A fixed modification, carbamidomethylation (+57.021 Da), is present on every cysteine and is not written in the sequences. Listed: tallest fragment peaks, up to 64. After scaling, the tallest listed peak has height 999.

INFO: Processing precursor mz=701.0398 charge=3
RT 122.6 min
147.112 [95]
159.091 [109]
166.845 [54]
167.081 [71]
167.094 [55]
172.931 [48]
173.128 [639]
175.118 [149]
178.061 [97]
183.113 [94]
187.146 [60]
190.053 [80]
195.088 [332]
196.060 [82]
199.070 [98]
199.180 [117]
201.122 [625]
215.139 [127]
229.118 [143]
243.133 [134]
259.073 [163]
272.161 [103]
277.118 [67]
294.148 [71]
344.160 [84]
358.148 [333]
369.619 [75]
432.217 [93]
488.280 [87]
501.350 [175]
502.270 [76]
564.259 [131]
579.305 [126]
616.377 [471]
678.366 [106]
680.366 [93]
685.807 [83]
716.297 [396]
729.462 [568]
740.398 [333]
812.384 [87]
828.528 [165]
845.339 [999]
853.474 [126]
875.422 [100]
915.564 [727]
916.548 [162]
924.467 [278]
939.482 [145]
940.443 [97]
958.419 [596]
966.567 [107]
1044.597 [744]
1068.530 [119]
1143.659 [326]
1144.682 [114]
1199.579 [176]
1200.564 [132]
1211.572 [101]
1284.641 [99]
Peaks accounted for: 845.339 -> b8 | 1044.597 -> y9 | 915.564 -> y8 | 201.122 -> internal VE-CO | 958.419 -> b9 | 729.462 -> y6 | 616.377 -> y5 | 716.297 -> b7 | 358.148 -> b3 | 195.088 -> b2 | 1143.659 -> y10 | 501.350 -> y4 | 828.528 -> y7 | 229.118 -> internal VE | 243.133 -> internal EL | 215.139 -> internal EL-CO | 147.112 -> y1 | 167.094 -> a2
Proposed sequence: GHYTEGAELVESVIDVVRK
Reliability: 0.90
PTMs: none
Molecular formula: C92H149N25O31
Mass error: +5.9 ppm
Matched intensity: 57%
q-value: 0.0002
Taxon: Mytilus edulis
Neutral mass: 2100.098 Da

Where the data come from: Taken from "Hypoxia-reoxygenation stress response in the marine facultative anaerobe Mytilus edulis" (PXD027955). Organism(s): Mytilus edulis. The sample: material: digestive gland mitochondria; extract: phosphoprotein enrichment; treatment: normoxic control. The sample was digested using trypsin. Instrument = Q Exactive.